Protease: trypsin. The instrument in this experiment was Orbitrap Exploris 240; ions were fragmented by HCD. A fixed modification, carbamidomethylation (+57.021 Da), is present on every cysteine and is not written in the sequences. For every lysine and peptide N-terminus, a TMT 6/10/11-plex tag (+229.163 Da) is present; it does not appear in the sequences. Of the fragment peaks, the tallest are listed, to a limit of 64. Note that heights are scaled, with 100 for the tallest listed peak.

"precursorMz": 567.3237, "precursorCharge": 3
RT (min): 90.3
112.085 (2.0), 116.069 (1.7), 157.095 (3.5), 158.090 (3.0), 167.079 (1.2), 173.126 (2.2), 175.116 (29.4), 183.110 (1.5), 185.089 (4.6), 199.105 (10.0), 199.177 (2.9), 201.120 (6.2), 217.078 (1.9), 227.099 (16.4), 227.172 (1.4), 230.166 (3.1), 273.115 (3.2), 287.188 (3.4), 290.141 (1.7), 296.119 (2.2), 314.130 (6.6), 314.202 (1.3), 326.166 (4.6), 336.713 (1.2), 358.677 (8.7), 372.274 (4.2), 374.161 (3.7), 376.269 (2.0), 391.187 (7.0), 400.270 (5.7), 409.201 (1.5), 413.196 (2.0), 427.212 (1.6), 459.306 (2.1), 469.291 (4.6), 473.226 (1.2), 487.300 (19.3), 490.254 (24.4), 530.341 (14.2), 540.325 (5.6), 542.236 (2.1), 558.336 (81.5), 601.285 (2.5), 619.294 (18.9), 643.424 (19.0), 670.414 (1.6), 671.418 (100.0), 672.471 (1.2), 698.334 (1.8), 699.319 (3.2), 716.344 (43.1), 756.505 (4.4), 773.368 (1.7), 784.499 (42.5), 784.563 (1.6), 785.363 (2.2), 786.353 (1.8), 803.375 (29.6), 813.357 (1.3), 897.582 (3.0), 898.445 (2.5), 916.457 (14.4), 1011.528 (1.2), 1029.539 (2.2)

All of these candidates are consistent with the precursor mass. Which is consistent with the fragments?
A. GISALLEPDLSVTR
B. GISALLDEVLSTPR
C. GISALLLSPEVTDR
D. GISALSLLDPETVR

The peptide is GISALLLSPEVTDR (C).

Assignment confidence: secure, 99%
Peak identities:
  175.116 y1 +R
  290.141 y2 +D
  391.187 y3 +T
  490.254 y4 +V
  619.294 y5 +E
  716.344 y6 +P
  358.677 y6^2
  803.375 y7 +S
  916.457 y8 +L
  1029.539 y9 +L
  287.188 b1 +G
  400.270 b2 +I
  487.300 b3 +S
  558.336 b4 +A
  671.418 b5 +L
  784.499 b6 +L
  897.582 b7 +L
  158.090 y1-17
  273.115 y2-17
  374.161 y3-17
  473.226 y4-17
  601.285 y5-18
  698.334 y6-18
  699.319 y6-17
  785.363 y7-18
  786.353 y7-17
  898.445 y8-18
  1011.528 y9-18
  469.291 b3-18
  540.325 b4-18
  372.274 a2
  459.306 a3
  530.341 a4
  643.424 a5
  756.505 a6
  157.095 int SP-28
  167.079 int SP-18
  173.126 int IS-28
  183.110 int IS-18
  185.089 int SP
  199.105 int PE-28
  199.177 int LL-28
  201.120 int IS
  217.078 int TD
  227.099 int PE
  227.172 int LL
  296.119 int SPE-18
  314.130 int SPE
  314.202 int LLS
  326.166 int PEV
  413.196 int SPEV
  427.212 int LSPE
  542.236 int PEVTD
  112.085 R-17 immonium
  230.166 intact tag